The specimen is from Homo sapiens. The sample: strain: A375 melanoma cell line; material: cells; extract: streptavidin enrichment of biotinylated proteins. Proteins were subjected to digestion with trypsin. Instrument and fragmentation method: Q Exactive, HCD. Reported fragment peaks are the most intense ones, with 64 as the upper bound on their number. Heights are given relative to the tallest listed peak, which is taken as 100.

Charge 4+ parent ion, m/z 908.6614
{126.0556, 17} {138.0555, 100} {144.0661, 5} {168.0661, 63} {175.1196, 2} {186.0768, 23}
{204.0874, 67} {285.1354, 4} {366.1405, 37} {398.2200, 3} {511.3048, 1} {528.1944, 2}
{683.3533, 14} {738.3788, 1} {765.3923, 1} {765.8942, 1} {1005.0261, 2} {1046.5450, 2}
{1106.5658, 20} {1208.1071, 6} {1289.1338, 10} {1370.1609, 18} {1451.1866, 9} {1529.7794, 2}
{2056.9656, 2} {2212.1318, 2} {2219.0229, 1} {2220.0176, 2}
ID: FHLLGDPHTKN[Glycan:HexNAc4Hex5]C[Carbamidomethyl]TLSIR (prob. 90%)
Modified residues: an N-glycan of composition HexNAc4Hex5 on N11 and carbamidomethylation on C12
Monoisotopic mass: 3630.6129 Da
Precursor mass error: +1.0 ppm
Explained intensity: 93%
Organism: Homo sapiens
Residues whose order the peaks leave open: F1-H2, G5-D6, P7-I16
Explained peaks:
m/z 138.0555: HexNAc fragment
m/z 144.0661: HexNAc fragment
m/z 168.0661: HexNAc-2H2O
m/z 175.1196: y(1)
m/z 186.0768: HexNAc-H2O
m/z 204.0874: HexNAc
m/z 285.1354: b(2)
m/z 366.1405: HexHexNAc
m/z 398.2200: b(3)
m/z 511.3048: b(4)
m/z 528.1944: Hex2HexNAc
m/z 683.3533: b(6)
m/z 1005.0261: Y0(2+)
m/z 1106.5658: Y1(2+)
m/z 1208.1071: Y2(2+)
m/z 1289.1338: Y3(2+)
m/z 1370.1609: Y4(2+)
m/z 1451.1866: Y5(2+)
m/z 2212.1318: Y1